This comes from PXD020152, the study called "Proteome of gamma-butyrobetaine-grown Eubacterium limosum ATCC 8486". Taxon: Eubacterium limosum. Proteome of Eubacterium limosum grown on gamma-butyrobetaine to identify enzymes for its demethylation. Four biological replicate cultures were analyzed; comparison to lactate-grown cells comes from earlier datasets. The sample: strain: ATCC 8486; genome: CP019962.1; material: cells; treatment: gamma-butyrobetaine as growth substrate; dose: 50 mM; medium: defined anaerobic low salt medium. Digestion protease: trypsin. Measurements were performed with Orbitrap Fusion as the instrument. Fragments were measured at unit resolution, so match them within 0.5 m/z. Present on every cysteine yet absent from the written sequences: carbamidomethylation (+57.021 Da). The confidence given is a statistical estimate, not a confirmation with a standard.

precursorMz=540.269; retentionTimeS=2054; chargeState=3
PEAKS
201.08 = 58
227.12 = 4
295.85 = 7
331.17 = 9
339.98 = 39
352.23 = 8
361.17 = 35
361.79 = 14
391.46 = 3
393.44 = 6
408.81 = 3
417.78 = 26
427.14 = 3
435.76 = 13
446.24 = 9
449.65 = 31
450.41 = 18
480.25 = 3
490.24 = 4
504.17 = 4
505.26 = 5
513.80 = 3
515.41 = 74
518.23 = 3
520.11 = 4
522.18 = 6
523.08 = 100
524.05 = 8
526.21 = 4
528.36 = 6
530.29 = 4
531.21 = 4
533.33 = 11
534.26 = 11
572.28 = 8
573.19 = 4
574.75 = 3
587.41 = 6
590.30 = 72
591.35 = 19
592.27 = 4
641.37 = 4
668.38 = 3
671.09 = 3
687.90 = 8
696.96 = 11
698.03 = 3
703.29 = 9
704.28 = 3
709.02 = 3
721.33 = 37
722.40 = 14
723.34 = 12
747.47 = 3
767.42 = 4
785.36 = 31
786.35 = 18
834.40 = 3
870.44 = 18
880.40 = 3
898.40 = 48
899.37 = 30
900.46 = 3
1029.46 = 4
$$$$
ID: LLDEAGWIMGSDGVR (0.99)
Modified residues: none; Formula: C70H111N19O23S; Cleavages seen: 8 of 14; Source protein: Nickel ABC transporter, nickel/metallophore periplasmic binding protein (B2M23_19525, A0AAC9QXG5); Residues: 348-362; Species: Eubacterium limosum; Precursor neutral mass: 1617.785 Da
Peak assignments:
mz,ion
227.12,b2
331.17,y3
361.17,y7 2+
417.78,y8 2+
446.24,y4
449.65,b8 2+
515.41,b9 2+
533.33,y5
572.28,y6-H2O
573.19,y6-H2O M+1
574.75,y11 2+
587.41,b11 2+
590.30,y6
591.35,y6 M+1
687.90,y13-H2O 2+
696.96,y13 2+
703.29,y7-H2O
721.33,y7
722.40,y7 M+1
767.42,b7-H2O
785.36,b7
786.35,b7 M+1
834.40,y8
898.40,b8
899.37,b8 M+1
1029.46,b9